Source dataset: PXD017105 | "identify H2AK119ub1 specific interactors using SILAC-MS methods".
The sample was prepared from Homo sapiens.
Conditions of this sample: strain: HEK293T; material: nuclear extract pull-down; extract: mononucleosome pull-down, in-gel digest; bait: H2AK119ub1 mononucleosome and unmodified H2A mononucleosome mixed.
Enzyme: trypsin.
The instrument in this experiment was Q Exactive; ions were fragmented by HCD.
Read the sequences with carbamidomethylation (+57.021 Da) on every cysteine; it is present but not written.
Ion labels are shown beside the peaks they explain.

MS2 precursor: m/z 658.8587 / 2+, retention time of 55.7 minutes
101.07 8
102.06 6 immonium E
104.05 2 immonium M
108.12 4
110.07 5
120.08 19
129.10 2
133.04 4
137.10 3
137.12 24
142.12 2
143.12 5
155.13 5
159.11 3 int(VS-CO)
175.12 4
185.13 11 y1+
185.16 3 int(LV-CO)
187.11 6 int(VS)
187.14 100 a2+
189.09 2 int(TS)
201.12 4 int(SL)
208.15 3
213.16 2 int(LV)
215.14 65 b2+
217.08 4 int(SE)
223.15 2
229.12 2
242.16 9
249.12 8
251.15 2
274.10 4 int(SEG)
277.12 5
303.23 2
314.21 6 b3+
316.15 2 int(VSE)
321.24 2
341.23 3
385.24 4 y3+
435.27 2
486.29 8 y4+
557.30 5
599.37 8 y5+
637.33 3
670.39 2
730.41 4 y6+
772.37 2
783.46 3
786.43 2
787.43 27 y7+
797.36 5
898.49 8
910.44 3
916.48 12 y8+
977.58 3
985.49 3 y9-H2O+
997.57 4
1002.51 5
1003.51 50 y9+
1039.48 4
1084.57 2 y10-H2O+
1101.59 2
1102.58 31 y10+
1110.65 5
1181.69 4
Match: TLVSEGMLTSLR(+10)
ID confidence: 0.99
Calculated monoisotopic mass: 1315.7045 Da | Precursor mass error: -1.3 ppm | Matched intensity: 67% | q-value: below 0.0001 | Order not fixed by the main ion series: T1-L2, S10-L11